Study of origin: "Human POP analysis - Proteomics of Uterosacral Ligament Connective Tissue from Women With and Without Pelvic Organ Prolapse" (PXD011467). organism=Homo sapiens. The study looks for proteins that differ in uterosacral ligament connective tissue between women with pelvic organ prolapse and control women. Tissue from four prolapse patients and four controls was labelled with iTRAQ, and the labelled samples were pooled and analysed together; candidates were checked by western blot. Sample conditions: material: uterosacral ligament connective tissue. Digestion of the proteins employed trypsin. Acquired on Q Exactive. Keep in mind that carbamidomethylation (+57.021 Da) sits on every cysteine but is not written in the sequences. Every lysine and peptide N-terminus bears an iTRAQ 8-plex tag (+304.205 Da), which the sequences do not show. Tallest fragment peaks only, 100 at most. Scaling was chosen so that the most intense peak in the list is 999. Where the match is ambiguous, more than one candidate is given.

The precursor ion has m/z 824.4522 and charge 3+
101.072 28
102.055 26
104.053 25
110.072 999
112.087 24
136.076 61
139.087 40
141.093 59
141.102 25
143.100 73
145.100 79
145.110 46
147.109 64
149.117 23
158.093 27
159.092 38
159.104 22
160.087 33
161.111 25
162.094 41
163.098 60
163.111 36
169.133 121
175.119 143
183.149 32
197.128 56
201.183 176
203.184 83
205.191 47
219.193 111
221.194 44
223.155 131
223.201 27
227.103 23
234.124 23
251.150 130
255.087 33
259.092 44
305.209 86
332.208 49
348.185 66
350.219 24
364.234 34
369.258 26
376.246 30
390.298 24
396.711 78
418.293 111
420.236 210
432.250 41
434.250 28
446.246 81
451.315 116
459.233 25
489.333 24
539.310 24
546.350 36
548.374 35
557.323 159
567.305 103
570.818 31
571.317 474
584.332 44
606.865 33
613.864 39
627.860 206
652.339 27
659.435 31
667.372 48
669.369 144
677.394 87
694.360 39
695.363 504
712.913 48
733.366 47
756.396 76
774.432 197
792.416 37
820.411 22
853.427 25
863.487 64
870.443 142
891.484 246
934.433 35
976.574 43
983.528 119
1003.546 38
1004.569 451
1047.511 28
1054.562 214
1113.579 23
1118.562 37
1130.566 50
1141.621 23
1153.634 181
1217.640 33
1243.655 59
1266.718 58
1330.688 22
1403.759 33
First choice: DFQPVLHLVALNSPLSGGM(+15.99)R
Reliability: near certain, 99%
PTMs: oxidation on M19
Cleavages seen: 13 of 19
From protein: Collagen alpha-1(XVIII) chain (COL18A1, P39060)
Organism: Homo sapiens
Measured neutral mass: 2470.335 Da
Ions assigned: 101.072 [imm. Q]; 104.053 [imm. M]; 110.072 [imm. H]; 112.087 [imm. R-NH3]; 158.093 [y1-NH3]; 169.133 [internal-PV-CO]; 175.119 [y1]; 197.128 [internal-PV]; 223.155 [internal-LH-CO]; 251.150 [internal-LH]; 350.219 [internal-VLH]; 364.234 [internal-LHL]; 420.236 [b1]; 459.233 [y5-CH4SO]; 539.310 [a2]; 567.305 [b2]; 571.317 [b7++]; 627.860 [b8++]; 667.372 [a3]; 669.369 [y7-CH4SO]; 677.394 [b9++]; 695.363 [b3]; 712.913 [b10++]; 733.366 [y7]; 756.396 [y8-CH4SO]; 792.416 [b4]; 863.487 [a5]; 870.443 [y9-CH4SO]; 891.484 [b5]; 934.433 [y9]; 976.574 [a6]; 983.528 [y10-CH4SO]; 1004.569 [b6]; 1047.511 [y10]; 1054.562 [y11-CH4SO]; 1118.562 [y11]; 1141.621 [b7]; 1153.634 [y12-CH4SO]; 1217.640 [y12]; 1266.718 [y13-CH4SO]